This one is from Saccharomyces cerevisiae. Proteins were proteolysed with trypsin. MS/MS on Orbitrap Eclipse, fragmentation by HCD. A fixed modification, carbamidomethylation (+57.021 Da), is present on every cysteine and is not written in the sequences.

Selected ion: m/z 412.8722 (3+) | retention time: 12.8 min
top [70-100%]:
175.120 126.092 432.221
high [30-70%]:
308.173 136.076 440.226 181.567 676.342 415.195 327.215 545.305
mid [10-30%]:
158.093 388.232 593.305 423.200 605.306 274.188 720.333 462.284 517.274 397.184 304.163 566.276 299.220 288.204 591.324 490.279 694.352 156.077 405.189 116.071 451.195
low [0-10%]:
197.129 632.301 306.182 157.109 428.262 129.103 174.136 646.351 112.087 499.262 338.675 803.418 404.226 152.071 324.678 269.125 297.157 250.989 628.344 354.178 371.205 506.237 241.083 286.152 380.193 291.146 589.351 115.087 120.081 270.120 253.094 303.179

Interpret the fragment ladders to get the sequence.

Taking the precursor at m/z 412.8722 with its charge of 3+, we get a neutral mass of 1235.595 Da.

y ions read from the C-terminal end; the starting point is water plus a proton (19.018):
y1 175.120: +156.102 = R
y2 274.188: +99.068 = V
y3 388.232: +114.044 = N
y4 517.274: +129.042 = E
y5 632.301: +115.027 = D
From: last y ion; to: whole peptide (MH+); difference: 604.30 = a stretch that the mass alone does not identify

Stepping through the b ions from the N-terminus, beginning from a proton (1.007):
b? 327.215: +326.208 = a stretch that the mass alone does not identify
b? 490.279: +163.064 = Y
b? 605.306: +115.027 = D
b? 720.333: +115.027 = D

The steps fix {326.208}YDDENVR, where a mass stands for residues that they leave open.

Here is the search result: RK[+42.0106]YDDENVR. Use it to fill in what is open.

- RK[+42.0106]: calculated 326.207, observed 326.208
Its calculated mass is 1235.589 Da, and the precursor gives 1235.595.

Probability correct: 98%
Peak identities:
175.120,y1
126.092,K(ac)-NH3 immonium
136.076,Y immonium
327.215,b2
158.093,y1-NH3
388.232,y3
605.306,b4
274.188,y2
720.333,b5
462.284,a3
517.274,y4
299.220,a2
490.279,b3
632.301,y5
157.109,y1-H2O
112.087,R-NH3 immonium
499.262,y4-H2O
371.205,y3-NH3